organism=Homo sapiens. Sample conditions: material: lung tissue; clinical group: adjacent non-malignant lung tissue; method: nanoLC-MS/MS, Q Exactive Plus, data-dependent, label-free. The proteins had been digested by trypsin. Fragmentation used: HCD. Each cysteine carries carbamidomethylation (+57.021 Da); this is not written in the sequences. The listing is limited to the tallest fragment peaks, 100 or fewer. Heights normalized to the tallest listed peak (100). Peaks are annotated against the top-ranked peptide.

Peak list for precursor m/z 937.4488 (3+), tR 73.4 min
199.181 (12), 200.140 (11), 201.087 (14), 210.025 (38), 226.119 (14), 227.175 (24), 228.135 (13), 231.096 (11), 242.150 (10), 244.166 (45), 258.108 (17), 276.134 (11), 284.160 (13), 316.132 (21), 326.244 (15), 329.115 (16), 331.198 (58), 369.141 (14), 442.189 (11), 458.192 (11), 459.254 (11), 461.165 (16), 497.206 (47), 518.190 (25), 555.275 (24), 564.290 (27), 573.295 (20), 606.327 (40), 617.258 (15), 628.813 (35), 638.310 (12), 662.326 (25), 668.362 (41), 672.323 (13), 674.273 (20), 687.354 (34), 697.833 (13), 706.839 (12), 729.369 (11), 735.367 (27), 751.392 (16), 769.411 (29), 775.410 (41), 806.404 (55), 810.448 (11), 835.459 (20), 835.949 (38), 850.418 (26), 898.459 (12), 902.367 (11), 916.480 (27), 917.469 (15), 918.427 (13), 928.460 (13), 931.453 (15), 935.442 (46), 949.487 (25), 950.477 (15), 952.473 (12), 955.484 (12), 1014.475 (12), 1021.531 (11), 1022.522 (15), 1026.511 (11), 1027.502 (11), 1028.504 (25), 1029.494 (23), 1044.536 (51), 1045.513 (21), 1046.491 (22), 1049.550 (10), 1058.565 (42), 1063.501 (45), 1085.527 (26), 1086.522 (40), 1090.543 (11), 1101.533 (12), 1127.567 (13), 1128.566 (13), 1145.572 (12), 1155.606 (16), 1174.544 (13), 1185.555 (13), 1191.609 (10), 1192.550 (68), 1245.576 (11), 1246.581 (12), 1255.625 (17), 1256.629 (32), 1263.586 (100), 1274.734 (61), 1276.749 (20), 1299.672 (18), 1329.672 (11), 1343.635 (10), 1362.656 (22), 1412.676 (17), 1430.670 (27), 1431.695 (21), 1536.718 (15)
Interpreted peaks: 244.166: y2 +PK; 331.198: y3 +S; 459.254: y4 +Q; 606.327: y5 +F; 735.367: y6 +E; 806.404: y7 +A; 935.442: y8 +E; 1063.501: y9 +Q; 1192.550: y10 +E; 1263.586: y11 +A; 1362.656: y12 +V; 1536.718: y14 +SS; 555.275: b5; 668.362: b6 +I; 769.411: b7 +T; 916.480: b8 +F; 1044.536: b9 +Q; 1145.572: b10 +T; 918.427: y8-NH3; 1174.544: y10-H2O; 1245.576: y11-H2O; 751.392: b7-H2O; 898.459: b8-H2O; 1027.502: b9-NH3; 1127.567: b10-H2O; 1128.566: b10-NH3; 1256.629: b11-H2O; 1343.635: b12-H2O; 1430.670: b13-H2O; 931.453: prec-H2O+++; 201.087: int. AE; 231.096: int. TE; 258.108: int. EQ; 276.134: int. FQ; 1246.581: y11-H2O iso1
Leading candidate: LPTQN[Deamidated]ITFQTESSVAEQEAEFQSPK
Estimated confidence: toss-up, 55%
Lower-ranked matches: LPTQ[Deamidated]NITFQTESSVAEQEAEFQSPK (toss-up, 45%)
These differ only in where the modification sits.
Taxon: Homo sapiens; Measured neutral mass: 2809.325 Da